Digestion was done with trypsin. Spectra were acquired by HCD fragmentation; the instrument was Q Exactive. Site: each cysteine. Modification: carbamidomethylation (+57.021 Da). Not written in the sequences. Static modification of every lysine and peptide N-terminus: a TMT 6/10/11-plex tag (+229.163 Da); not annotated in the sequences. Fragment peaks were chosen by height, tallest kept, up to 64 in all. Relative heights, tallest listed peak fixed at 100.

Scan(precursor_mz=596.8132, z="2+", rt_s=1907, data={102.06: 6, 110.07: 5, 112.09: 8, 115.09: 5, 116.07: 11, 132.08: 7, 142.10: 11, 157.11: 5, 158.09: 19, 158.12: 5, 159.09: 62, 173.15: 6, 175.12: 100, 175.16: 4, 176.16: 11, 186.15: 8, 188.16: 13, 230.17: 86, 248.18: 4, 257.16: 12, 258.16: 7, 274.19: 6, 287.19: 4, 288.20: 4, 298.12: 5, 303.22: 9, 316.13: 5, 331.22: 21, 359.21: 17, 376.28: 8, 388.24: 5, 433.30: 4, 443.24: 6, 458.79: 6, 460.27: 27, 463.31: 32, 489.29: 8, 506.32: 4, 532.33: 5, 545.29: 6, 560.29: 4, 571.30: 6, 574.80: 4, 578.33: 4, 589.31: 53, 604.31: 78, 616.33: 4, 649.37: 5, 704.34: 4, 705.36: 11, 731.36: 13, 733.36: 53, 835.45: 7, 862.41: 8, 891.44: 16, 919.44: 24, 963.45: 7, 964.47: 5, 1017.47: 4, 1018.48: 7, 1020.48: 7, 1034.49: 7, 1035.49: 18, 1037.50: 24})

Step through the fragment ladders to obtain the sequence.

Precursor m/z = 596.8132, charge = 2+, neutral mass = 1191.612 Da.

The y series is read from the C-terminus and starts from water plus a proton (19.018):
y1 175.12: +156.10 = R
y2 274.19: +99.07 = V
y3 460.27: +186.08 = W
y4 589.31: +129.04 = E
y5 704.34: +115.03 = D
y7 862.41: +158.07 = tentatively A + S, or G + T, order unknown
Taking the last y ion from MH+ leaves 330.21 = T with the terminal +229.16

The b ladder begins at 1.007 (a proton) and is read from the N-terminus:
b1 331.22: +330.21 = T with the terminal +229.16
b2 388.24: +57.02 = G
b3 489.29: +101.05 = T
b4 604.31: +115.02 = D
b5 733.36: +129.05 = E
b6 919.44: +186.08 = W
Subtracting water and the last b ion from MH+: 255.17 = tentatively R + V, order unknown

Assigned peptide TGTDEWVR, theoretical mass 1191.609 Da.

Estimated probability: 99%
Annotated peaks: y_1 (175.12), cleaved tag (230.17), b_4 (604.31), Imm-W (159.09), b_5 (733.36), y_4 (589.31), y_3 (460.27), b_6 (919.44), b_1 (331.22), y_1-17 (158.09), a_6 (891.44), y_2-17 (257.16), a_5 (705.36), a_1 (303.22), y_7 (862.41), Imm-R-17 (112.09), b_3 (489.29), y_2 (274.19), y_4-18 (571.30), y_3-17 (443.24), Imm-E (102.06), int(EW) (316.13), int(EW-18) (298.12), b_2 (388.24), y_1-18 (157.11), y_5 (704.34)